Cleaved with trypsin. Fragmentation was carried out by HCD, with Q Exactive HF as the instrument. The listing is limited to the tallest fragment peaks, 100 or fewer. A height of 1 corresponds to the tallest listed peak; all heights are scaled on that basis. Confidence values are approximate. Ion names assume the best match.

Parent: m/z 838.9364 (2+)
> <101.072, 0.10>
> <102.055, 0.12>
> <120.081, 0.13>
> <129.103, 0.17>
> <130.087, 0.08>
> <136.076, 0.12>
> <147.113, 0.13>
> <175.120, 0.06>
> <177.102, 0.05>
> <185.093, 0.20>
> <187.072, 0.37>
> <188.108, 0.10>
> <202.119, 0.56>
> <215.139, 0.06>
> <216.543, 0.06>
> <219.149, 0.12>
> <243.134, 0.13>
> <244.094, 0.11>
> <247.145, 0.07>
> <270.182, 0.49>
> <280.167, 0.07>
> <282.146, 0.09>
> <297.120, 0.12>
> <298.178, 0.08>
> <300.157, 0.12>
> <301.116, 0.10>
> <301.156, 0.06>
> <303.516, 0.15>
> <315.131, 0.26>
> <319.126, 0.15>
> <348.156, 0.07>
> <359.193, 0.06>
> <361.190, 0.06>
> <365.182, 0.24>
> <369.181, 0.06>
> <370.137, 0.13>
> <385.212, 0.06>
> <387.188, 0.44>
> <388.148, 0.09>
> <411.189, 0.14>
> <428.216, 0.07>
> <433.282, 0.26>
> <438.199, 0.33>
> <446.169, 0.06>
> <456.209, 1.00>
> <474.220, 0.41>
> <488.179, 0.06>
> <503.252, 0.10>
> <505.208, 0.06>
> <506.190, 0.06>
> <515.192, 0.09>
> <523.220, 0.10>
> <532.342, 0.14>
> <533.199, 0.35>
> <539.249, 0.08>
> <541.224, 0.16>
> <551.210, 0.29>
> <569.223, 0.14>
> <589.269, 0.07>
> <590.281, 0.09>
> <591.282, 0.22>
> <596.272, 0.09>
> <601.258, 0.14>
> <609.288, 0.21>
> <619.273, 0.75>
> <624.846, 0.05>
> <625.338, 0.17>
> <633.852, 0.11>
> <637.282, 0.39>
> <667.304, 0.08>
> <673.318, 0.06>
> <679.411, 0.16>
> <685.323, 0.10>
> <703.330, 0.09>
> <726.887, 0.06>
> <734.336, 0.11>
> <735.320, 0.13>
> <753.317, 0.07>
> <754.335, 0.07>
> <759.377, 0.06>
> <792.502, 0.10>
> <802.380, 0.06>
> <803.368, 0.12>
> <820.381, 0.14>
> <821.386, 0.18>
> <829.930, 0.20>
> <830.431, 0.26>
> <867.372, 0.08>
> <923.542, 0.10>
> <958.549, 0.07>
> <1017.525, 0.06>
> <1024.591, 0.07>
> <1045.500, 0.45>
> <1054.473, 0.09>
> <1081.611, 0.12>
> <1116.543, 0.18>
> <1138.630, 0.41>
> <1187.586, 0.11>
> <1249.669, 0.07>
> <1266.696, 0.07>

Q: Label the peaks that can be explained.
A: 147.113 is y1 | 433.282 is y4 | 532.342 is y5 | 679.411 is y6 | 792.502 is y7 | 923.542 is y8 | 1024.591 is y9 | 1081.611 is y10 | 1138.630 is y11 | 1266.696 is y12 | 633.852 is y12(2+) | 726.887 is y14(2+) | 282.146 is b3 | 411.189 is b4 | 539.249 is b5 | 596.272 is b6 | 754.335 is b8 | 129.103 is y1-H2O | 130.087 is y1-NH3 | 1249.669 is y12-NH3 | 624.846 is y12-H2O(2+) | 625.338 is y12-NH3(2+) | 867.372 is b9-H2O | 829.930 is precursor-H2O(2+) | 830.431 is precursor-NH3(2+) | 297.120 is internal GEQ-H2O | 300.157 is internal LGE | 315.131 is internal GEQ | 428.216 is internal LGEQ | 101.072 is immonium Q | 102.055 is immonium E | 120.081 is immonium F

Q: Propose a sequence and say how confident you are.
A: [Gln->pyro-Glu]-QLGEQGGTMLFVGTKK
Match probability: 99%

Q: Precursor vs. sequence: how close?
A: m/z (calc) = 838.9374; error = -1.2 ppm.

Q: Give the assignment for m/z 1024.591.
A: Ion: y9. m/z: 1024.591. Corresponds to the last 9 residues (TMLFVGTKK), charge 1+.

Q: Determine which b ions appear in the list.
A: b3, b4, b5, b6 and b8.